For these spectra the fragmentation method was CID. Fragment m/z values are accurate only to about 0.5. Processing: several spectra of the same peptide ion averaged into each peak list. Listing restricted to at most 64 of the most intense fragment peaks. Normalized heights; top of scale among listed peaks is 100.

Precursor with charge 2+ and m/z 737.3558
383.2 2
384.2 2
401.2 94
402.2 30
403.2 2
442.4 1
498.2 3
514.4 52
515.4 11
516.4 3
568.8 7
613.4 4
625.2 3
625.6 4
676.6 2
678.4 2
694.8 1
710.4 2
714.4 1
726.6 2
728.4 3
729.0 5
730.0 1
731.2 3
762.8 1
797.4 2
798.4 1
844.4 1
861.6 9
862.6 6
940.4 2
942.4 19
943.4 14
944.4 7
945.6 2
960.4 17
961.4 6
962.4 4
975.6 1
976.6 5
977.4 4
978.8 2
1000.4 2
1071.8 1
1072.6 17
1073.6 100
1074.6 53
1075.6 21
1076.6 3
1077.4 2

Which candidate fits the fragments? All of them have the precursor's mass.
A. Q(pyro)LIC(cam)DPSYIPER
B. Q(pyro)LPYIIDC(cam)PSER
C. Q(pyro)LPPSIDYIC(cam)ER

Final answer: A, Q(pyro)LIC(cam)DPSYIPER.

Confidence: 99%
Explained peaks: y3 (401.2); y4 (514.4); y7 (861.6); y8 (976.6); y9(2+) (568.8); y10(2+) (625.6); b4 (498.2); b5 (613.4); b8 (960.4); b9 (1073.6); y3-NH3 (384.2); b8-H2O (942.4); p-H2O(2+) (728.4); y3+i (402.2); y4+i (515.4); y7+i (862.6); b8-H2O+i (943.4); b8+i (961.4); b9+i (1074.6)